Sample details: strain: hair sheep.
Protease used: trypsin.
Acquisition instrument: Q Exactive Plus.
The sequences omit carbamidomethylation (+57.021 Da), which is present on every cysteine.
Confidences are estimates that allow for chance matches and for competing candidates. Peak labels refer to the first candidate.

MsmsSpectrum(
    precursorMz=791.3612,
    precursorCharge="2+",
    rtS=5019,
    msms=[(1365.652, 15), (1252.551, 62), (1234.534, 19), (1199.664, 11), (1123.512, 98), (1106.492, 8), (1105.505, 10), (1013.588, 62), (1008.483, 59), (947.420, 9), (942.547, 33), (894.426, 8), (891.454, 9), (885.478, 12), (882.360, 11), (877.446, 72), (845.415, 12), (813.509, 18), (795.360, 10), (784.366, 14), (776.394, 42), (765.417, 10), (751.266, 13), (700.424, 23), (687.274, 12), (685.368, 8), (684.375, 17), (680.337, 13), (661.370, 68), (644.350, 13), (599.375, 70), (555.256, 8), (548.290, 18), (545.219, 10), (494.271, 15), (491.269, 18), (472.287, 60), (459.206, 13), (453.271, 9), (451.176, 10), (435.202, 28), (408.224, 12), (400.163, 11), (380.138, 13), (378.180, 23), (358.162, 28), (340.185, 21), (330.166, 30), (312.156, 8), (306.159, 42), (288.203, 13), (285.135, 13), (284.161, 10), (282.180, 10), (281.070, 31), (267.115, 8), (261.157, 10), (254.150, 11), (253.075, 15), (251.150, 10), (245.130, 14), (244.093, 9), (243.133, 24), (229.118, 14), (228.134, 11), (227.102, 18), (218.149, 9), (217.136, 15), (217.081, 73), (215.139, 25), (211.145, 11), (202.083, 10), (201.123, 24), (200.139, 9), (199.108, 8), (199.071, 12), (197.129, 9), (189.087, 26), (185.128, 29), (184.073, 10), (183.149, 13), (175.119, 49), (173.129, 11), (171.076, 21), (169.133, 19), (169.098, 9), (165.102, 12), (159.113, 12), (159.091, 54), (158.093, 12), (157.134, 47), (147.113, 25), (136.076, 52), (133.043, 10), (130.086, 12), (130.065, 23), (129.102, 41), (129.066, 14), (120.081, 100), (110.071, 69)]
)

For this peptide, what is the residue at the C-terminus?
It is arginine (R).

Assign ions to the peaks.
175.12: y1 +R | 306.16: y2 +M | 435.20: y3 +E | 548.29: y4 +I | 661.37: y5 +L | 776.39: y6 +D | 877.45: y7 +T | 1008.48: y8 +M | 1123.51: y9 +D | 1252.55: y10 +E | 217.08: b2 +TD | 330.17: b3 +L | 459.21: b4 +E | 158.09: y1-17 | 1105.51: y9-18 | 1106.49: y9-17 | 1234.53: y10-18 | 199.07: b2-18 | 312.16: b3-18 | 189.09: a2 | 358.16: int. DLE

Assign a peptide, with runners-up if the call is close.
TDLEDMTDLIEMR - secure, 99%

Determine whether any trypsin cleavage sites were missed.
Missed sites: 0.

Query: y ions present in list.
y1, y2, y3, y4, y5, y6, y7, y8, y9 and y10.

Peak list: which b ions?
b2, b3 and b4.